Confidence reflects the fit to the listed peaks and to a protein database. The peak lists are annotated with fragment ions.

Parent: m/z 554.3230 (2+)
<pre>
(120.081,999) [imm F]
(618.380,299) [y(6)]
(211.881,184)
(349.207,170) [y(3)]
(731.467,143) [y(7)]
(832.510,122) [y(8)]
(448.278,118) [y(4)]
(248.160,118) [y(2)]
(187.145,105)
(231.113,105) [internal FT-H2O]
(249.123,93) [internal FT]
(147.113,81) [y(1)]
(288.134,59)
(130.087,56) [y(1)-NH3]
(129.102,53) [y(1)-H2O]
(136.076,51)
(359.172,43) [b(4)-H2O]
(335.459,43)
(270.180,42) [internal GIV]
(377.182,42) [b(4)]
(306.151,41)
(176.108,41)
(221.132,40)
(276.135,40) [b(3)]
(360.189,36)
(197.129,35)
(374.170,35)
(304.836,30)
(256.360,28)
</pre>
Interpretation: AGFTLGIVTTK (firm)
Mods: none; Chemical formula: C51H86N12O15; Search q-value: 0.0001

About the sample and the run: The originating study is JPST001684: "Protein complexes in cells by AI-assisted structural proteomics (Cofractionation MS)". The origin of the sample is Bacillus subtilis subsp. subtilis str. 168. Sample details: strain: 168. Digestion protease: trypsin. Instrument: Q Exactive.